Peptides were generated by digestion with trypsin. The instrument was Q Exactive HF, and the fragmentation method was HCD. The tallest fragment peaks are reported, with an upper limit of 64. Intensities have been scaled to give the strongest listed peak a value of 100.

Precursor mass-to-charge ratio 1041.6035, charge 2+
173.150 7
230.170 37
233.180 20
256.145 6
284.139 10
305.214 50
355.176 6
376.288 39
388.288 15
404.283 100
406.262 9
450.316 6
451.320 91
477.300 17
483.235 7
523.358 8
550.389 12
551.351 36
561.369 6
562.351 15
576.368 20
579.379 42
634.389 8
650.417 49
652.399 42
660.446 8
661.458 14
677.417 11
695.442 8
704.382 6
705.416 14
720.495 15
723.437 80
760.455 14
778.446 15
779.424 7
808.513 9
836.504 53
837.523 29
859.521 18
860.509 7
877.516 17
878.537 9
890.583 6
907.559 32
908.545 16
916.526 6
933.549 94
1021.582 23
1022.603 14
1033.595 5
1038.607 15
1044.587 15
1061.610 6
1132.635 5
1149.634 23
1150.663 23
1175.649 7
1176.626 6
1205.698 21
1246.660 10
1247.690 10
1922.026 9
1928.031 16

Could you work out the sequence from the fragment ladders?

Precursor: m/z 1041.6035; charge: 2+; neutral mass: 2081.192 Da.

y ions read from the C-terminal end; the starting point is water plus a proton (19.018):
y1 451.320: +432.302 = K(+304.21)
y2 579.379: +128.059 = Q
y3 650.417: +71.038 = A
y5 933.549: +283.132 = a gap that may be P + W (this step gives no order)
y6 1061.610: +128.061 = Q
y7 1175.649: +114.039 = N
Beyond the last y ion, up to the whole peptide (MH+): 906.55 = an unresolved gap

In the b series, reading runs from the N-terminus and begins at a proton (1.007):
b1 404.283: +403.276 = V with the terminal +304.21
b2 551.351: +147.068 = F
b3 652.399: +101.048 = T
b4 723.437: +71.038 = A
b6 907.559: +184.122 = a gap that may be A + L/I (this step gives no order)

Combined: (tmtpro)-VFTA[184.122]NQ[283.132]AQK(tmtpro). These steps give only the mass of each gap.

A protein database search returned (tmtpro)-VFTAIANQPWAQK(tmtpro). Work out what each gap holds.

184.122: IA, 184.121 by calculation
283.132: PW, 283.132 by calculation
Calculated mass 2081.192 Da; observed 2081.192 Da.

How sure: firm, 99%
Fragment assignments: {"b1": 404.283, "y5": 933.549, "y1": 451.320, "b4": 723.437, "cleaved tag": 305.214, "y3": 650.417, "b3": 652.399, "y2": 579.379, "a1": 376.288, "b2": 551.351, "b6": 907.559, "y2-NH3": 562.351, "y6-NH3": 1044.587, "internal PW": 284.139, "b3-H2O": 634.389, "a4": 695.442, "a2": 523.358, "y7": 1175.649, "internal QPWA": 483.235, "internal PWA": 355.176, "y6": 1061.610, "y2-H2O": 561.369, "y5-NH3": 916.526, "internal PW-CO": 256.145, "b8-NH3": 1132.635}